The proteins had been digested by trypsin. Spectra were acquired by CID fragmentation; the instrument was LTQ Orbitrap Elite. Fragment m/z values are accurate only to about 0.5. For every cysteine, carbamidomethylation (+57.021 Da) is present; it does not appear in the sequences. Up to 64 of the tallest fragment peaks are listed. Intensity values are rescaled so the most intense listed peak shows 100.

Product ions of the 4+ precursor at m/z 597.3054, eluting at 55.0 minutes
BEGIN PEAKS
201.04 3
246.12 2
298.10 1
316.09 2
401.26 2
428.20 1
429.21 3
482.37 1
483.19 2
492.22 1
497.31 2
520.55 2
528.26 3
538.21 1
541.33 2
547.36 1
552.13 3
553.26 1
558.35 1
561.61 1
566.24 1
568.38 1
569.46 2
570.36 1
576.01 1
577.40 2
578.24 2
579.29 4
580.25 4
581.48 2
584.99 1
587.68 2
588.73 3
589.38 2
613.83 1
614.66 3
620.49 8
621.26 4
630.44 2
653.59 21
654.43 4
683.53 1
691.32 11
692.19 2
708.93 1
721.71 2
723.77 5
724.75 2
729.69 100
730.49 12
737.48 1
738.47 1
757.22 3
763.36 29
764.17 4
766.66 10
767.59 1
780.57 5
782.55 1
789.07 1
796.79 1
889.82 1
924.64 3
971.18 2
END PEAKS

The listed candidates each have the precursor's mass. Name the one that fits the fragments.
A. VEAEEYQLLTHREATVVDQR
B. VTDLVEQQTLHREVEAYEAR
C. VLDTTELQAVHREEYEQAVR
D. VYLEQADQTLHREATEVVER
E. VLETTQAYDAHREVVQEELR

VTDLVEQQTLHREVEAYEAR, listed as B.

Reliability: 99%
Annotated peaks:
- b2, 201.04
- b4, 429.21
- b5, 528.26
- y15 3+, 620.49
- y16 3+, 653.59
- y17 3+, 691.32
- y18 3+, 729.69
- y19 3+, 763.36
- b13-H2O 2+, 766.66